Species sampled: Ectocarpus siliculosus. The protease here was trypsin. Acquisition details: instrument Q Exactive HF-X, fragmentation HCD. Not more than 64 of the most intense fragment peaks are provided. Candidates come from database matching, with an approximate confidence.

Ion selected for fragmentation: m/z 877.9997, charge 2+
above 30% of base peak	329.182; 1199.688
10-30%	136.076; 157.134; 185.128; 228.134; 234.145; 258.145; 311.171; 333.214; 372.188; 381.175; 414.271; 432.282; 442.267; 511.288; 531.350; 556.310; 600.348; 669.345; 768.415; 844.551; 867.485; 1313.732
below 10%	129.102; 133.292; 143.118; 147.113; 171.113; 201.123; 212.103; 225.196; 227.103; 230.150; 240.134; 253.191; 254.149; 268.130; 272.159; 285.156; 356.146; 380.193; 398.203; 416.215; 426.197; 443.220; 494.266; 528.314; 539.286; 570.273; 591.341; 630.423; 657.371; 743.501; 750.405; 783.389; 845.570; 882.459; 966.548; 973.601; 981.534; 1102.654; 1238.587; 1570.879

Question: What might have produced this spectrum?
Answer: AISGLNPEETLVVVVSK (99%)

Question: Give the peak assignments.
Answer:
y1-H2O: 129.102
GL-CO internal: 143.118
y1: 147.113
a2: 157.134
GL internal: 171.113
b2: 185.128
IS internal: 201.123
NP internal: 212.103
PE internal: 227.103
LN internal: 228.134
y2: 234.145
ISG-H2O internal: 240.134
b3-H2O: 254.149
ISG internal: 258.145
b3: 272.159
GLN internal: 285.156
b4-H2O: 311.171
b4: 329.182
y3: 333.214
PEE internal: 356.146
SGLN internal: 372.188
y4-H2O: 414.271
y4: 432.282
b5: 442.267
a6: 528.314
y5: 531.350
b6-NH3: 539.286
b6: 556.310
PEETL internal: 570.273
y11-H2O^2: 591.341
y11^2: 600.348
y6: 630.423
y12^2: 657.371
PEETLV internal: 669.345
y7: 743.501
y8: 844.551
y9: 973.601
y11: 1199.688
y12: 1313.732
y15: 1570.879

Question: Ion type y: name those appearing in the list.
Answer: y1, y2, y3, y4, y5, y6, y7, y8, y9, y11, y12 and y15.

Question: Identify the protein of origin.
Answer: Glucose-6-phosphate isomerase (Esi_0060_0128, D8LQV8), residues 193 to 209.

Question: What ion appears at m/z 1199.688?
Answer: At m/z 1199.688: y11, corresponding to the last 11 residues (PEETLVVVVSK), charge 1+.